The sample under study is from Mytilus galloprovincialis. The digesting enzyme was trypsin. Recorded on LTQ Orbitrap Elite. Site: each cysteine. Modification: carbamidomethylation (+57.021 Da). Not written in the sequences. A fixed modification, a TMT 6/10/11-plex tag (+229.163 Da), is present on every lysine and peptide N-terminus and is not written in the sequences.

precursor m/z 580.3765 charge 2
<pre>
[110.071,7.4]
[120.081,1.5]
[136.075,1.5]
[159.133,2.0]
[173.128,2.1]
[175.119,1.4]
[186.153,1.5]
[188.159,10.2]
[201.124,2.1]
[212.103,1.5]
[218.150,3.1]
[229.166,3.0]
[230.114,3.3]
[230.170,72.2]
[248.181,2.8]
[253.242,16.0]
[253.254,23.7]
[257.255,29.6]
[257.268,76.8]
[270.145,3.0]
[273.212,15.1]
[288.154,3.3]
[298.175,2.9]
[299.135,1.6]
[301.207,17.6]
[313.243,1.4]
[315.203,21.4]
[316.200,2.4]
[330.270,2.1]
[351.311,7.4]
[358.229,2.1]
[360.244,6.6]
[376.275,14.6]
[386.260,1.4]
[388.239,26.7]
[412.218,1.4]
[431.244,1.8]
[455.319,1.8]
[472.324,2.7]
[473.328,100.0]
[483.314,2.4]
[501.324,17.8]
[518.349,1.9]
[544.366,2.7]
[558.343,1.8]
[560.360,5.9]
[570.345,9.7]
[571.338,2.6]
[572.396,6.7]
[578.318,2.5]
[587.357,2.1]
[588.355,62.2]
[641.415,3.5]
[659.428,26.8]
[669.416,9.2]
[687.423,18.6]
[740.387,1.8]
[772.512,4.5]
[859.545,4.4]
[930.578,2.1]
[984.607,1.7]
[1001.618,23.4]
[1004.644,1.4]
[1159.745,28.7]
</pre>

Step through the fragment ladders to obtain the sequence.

Taking the precursor at m/z 580.3765 with its charge of 2+, we get a neutral mass of 1158.738 Da.

Take water plus a proton (19.018) as the start and read the y series from the C-terminus:
y1 376.275: +357.257 = K(+229.16)
y2 473.328: +97.053 = P
y3 572.396: +99.068 = V
y4 659.428: +87.032 = S
y5 772.512: +113.084 = L/I
y6 859.545: +87.033 = S
Taking the last y ion from MH+ leaves 300.20 = A with the terminal +229.16

b ladder (N-terminus first), start = proton (1.007):
b1 301.207: +300.200 = A with the terminal +229.16
b2 388.239: +87.032 = S
b3 501.324: +113.085 = L/I
b4 588.355: +87.031 = S
b5 687.423: +99.068 = V
The whole peptide (MH+ - H2O) lies 454.31 above the last b ion, matching maybe K(+229.16) + P; order not shown

This spectrum was matched to ASISVPK, which has a computed mass of 1158.738 Da. Telling L from I takes more than these masses.

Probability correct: 99%
Peak identities: 376.275 = y1, 473.328 = y2, 572.396 = y3, 659.428 = y4, 772.512 = y5, 859.545 = y6, 301.207 = b1, 388.239 = b2, 501.324 = b3, 588.355 = b4, 687.423 = b5, 455.319 = y2-H2O, 641.415 = y4-H2O, 483.314 = b3-H2O, 570.345 = b4-H2O, 669.416 = b5-H2O, 273.212 = a1, 360.244 = a2, 560.360 = a4, 1159.745 = prec, 173.128 = internal-SI-CO, 201.124 = internal-SI, 270.145 = internal-SIS-H2O, 288.154 = internal-SIS, 230.170 = tag ion